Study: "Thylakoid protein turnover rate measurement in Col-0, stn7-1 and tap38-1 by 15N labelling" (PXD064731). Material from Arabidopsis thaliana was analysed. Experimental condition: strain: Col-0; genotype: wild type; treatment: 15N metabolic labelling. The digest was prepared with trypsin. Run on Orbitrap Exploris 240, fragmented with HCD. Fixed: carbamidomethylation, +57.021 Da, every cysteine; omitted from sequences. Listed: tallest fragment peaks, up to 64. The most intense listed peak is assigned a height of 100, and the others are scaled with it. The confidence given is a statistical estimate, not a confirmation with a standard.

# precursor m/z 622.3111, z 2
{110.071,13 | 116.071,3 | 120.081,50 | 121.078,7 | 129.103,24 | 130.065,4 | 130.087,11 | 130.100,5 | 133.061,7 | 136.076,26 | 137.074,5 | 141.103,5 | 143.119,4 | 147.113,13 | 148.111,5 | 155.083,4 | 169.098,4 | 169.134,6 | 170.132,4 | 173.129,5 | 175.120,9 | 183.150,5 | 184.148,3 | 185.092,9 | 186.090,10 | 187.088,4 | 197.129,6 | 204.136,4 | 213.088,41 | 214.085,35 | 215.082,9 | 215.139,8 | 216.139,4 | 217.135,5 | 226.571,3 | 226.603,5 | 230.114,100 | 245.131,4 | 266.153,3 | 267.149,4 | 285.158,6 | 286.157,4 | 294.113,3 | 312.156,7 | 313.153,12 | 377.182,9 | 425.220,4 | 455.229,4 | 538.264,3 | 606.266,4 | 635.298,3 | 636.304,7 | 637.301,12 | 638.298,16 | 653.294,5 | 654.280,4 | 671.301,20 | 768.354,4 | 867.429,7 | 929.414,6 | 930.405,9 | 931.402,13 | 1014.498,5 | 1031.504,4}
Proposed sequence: PGSVNTDPVFPN (90%)
Modified residues: none
Error: +15.7 ppm
Explained intensity: 45%
Backbone bonds with an ion: 7 of 11
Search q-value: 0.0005
Observed mass: 1242.608 Da
Cleavage: one end was not made by the enzyme
Peak annotations:
y_2: 230.114
Imm-F: 120.081
y_2-NH3: 213.088
b_7: 671.301
y_3: 377.182
y_1: 133.061
b_9: 867.429
internal-DPV: 312.156
internal-PV-CO: 169.134
internal-PV: 197.129
internal-FP-CO: 217.135
b_10: 1014.498
b_7-H2O: 653.294
b_2: 155.083
b_8: 768.354
internal-FP: 245.131
b_7-NH3: 654.280
b_5: 455.229
b_6-H2O: 538.264